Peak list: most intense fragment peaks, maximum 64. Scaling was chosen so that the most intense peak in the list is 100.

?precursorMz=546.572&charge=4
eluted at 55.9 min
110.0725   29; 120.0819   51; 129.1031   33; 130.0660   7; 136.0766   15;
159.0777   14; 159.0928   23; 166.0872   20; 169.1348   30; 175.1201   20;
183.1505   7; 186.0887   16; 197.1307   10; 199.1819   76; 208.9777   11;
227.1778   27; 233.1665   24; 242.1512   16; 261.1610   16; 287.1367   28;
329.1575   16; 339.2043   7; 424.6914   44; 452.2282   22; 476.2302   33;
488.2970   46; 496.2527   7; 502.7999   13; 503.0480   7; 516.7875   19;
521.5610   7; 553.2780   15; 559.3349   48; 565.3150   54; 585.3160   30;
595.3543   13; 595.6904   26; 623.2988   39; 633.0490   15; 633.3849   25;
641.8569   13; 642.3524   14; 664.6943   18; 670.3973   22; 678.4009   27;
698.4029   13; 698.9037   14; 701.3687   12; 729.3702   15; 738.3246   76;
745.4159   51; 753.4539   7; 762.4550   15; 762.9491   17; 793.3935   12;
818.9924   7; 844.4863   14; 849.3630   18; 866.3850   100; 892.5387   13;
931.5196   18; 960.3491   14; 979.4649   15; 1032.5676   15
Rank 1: TGQLFLKIIHTSVWAGQKR 0.99
Theoretical neutral mass: 2182.2375 Da
Cleavages seen: 15 of 18
Organism: Homo sapiens
Stretches of unproven order: T1-G2, G16-K18
Peaks accounted for:
- Imm-H, 110.0725
- Imm-F, 120.0819
- b2, 159.0777
- Imm-W, 159.0928
- y1, 175.1201
- b3, 287.1367
- y4, 488.2970
- y9²⁺, 516.7875
- y5, 559.3349
- y10²⁺, 585.3160
- y15³⁺, 595.3543
- y15³⁺ 13C, 595.6904
- y16³⁺, 633.0490
- y16³⁺ 13C, 633.3849
- y11²⁺, 641.8569
- b12²⁺, 670.3973
- y12²⁺, 698.4029
- y12²⁺ 13C, 698.9037
- y6, 745.4159
- y13²⁺, 762.4550
- y14²⁺, 818.9924
- y7, 844.4863
- y8, 931.5196
- y9, 1032.5676

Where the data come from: Biological source: Homo sapiens. Digest: trypsin. The method of fragmentation was HCD.